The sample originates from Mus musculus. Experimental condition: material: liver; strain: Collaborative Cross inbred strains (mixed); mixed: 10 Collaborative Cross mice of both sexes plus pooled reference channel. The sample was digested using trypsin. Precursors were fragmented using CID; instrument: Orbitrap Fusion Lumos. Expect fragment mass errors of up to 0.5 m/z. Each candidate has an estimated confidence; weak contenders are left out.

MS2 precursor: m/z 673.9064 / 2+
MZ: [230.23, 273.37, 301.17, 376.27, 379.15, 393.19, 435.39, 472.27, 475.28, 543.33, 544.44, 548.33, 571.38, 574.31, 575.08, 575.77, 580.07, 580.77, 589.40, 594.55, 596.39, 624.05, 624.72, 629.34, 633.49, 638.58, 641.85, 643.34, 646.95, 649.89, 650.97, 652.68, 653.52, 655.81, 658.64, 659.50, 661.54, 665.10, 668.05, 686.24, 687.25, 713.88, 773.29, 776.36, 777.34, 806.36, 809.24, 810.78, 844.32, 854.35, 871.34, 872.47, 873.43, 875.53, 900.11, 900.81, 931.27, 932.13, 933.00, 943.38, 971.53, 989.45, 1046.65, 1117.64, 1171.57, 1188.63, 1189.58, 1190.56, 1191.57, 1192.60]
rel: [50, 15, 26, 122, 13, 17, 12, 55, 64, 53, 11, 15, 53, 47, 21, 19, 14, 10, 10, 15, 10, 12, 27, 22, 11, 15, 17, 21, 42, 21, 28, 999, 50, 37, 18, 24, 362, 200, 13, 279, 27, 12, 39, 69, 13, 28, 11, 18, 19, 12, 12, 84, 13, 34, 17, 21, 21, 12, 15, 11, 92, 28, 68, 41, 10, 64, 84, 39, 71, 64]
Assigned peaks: 376.27 y1, 475.28 y2, 574.31 y3, 661.54 y4, 776.36 y5, 875.53 y6, 989.45 y7, 1046.65 y8, 301.17 b1, 472.27 b3, 571.38 b4, 686.24 b5, 773.29 b6, 872.47 b7, 971.53 b8, 643.34 y4-H2O, 543.33 a4, 665.10 p-H2O++, 687.25 b5 M+1, 777.34 y5 M+1, 873.43 b7 M+1
ID: [TMT6plex]-AGNVDSVVK[TMT6plex]
Probability: 0.99
Not ruled out: none
Precursor mass error: +0.8 ppm; Matched intensity: 45%; Neutral mass: 1345.798 Da; Cleavage: one end was not made by the enzyme